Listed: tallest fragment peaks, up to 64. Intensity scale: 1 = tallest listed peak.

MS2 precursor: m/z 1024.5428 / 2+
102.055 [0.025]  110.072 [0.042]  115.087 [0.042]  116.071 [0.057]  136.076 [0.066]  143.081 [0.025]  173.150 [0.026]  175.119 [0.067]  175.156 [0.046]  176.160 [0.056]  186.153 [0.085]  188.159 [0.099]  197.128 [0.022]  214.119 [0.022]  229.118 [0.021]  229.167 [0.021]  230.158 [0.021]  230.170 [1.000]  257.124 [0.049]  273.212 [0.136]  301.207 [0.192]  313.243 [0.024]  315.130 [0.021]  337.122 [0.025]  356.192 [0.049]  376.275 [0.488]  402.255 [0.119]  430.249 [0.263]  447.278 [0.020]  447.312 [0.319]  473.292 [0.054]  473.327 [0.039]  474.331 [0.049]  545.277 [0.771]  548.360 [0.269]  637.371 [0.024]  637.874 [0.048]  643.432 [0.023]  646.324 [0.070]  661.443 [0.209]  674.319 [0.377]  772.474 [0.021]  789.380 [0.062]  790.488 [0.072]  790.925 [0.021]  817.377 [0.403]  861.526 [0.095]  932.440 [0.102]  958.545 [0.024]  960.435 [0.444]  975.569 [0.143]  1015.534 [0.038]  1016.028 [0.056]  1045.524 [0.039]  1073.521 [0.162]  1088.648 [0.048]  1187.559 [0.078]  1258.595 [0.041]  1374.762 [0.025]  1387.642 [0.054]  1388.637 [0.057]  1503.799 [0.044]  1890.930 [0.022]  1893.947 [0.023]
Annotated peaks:
102.055	Imm-E
230.170	intact tag
273.212	a1
301.207	b1
315.130	NAE internal
376.275	y1
402.255	a2
430.249	b2
447.312	y2
545.277	b3
548.360	y3
643.432	y4-H2O
646.324	a4
661.443	y4
674.319	b4
772.474	y5-H2O
789.380	a5
790.488	y5
817.377	b5
861.526	y6
932.440	a6
958.545	y7-NH3
960.435	b6
975.569	y7
1015.534	p-H2O^2
1016.028	p-NH3^2
1045.524	a7
1073.521	b7
1088.648	y8
1187.559	b8
1258.595	b9
1374.762	y10
1387.642	b10
1388.637	b10+i
1503.799	y11
Top hit: [TMT6plex]-AEDEE[Methyl]E[Methyl]INAELTAK[TMT6plex], probability 90%
PTMs: a TMT 6/10/11-plex tag on the N-terminus, methylation on E5, methylation on E6 and a TMT 6/10/11-plex tag on K14; Elemental formula: C82[13C]8H148N18[15N]2O33; Share of listed intensity explained: 84%; Bond coverage: 13 of 13; Stretches of unproven order: none

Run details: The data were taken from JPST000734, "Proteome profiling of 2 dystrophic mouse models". The sample material stems from Mus musculus. Sample details: strain: C57BL/6 background; material: tibialis anterior muscle; health: mixed: healthy and Duchenne muscular dystrophy models; time: 16 weeks of age; multiplexed genotypes: wild type, mdx, mdx52 (3 mice each); fraction: IEF fraction 16. Digestion of the proteins employed trypsin. Acquisition details: instrument Q Exactive, fragmentation HCD.